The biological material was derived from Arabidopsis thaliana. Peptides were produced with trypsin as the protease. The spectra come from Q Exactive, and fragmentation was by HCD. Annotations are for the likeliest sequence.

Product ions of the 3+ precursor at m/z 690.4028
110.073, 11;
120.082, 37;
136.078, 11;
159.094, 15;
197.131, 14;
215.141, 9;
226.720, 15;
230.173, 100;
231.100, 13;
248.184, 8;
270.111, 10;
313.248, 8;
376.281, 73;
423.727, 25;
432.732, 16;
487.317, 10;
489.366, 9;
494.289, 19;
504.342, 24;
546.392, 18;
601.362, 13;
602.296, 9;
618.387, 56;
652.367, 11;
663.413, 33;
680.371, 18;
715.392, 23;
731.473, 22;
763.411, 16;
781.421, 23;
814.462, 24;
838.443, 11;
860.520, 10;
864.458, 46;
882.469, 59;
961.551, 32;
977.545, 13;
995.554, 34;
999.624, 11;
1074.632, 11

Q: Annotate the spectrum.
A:
376.281: y1+ +K(+229.16)
504.342: y2+ +Q
618.387: y3+ +N
731.473: y4+ +I
860.520: y5+ +E
494.289: b2+ +(+229.16)-TY
680.371: b3+ +W
781.421: b4+ +T
882.469: b5+ +T
995.554: b6+ +L
487.317: y2-NH3+
601.362: y3-NH3+
763.411: b4-H2O+
864.458: b5-H2O+
977.545: b6-H2O+
197.131: internal TL-H2O
215.141: internal TL
231.100: internal TE
136.078: imm Y
159.094: imm W
230.173: intact tag

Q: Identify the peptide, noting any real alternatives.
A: (+229.16)-TYWTTLITEINQK(+229.16) (confident)

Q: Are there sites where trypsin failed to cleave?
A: Count: 0.

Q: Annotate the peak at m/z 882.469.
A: For m/z 882.469, the assignment is b5+: the first 5 residues (TYWTT), charge 1+.

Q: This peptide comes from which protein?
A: Heterodimeric geranylgeranyl pyrophosphate synthase small subunit, chloroplastic (GGR, Q39108), residues 49 to 61 (shared; other genes: 3).